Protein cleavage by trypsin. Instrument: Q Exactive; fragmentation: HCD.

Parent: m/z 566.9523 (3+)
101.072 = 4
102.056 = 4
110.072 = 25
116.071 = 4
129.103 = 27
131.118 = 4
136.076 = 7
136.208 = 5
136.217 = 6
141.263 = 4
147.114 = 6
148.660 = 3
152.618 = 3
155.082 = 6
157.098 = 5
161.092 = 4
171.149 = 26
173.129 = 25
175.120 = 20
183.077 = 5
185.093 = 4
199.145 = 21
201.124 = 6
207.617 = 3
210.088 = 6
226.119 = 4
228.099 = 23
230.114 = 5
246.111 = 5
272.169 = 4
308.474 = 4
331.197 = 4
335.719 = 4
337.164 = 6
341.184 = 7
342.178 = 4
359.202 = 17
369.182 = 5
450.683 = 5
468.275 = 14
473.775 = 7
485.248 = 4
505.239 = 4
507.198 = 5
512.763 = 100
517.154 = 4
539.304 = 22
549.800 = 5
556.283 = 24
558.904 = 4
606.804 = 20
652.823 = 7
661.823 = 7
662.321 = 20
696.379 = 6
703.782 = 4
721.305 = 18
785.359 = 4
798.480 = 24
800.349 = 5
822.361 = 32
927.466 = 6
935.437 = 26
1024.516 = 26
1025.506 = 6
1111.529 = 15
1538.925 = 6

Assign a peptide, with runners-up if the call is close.
  ASSLQTSPGSSSHLSPR (secure)

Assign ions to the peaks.
101.072 is Q immonium, 110.072 is H immonium, 155.082 is int(PG), 157.098 is int(SP-28), 173.129 is int(SL-28), 175.120 is y1, 185.093 is int(SP), 201.124 is int(SL), 228.099 is b3-18, 230.114 is int(QT), 246.111 is b3, 272.169 is y2, 341.184 is b4-18, 342.178 is y3-17, 359.202 is y3, 512.763 is y10(2+), 556.283 is y11(2+), 606.804 is y12(2+), 661.823 is b14-18(2+), 662.321 is b14-17(2+), 696.379 is y6, 927.466 is y9, 1024.516 is y10

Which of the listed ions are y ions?
y1, y2, y3, y6, y9, y10, y11 and y12.

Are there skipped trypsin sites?
No, none.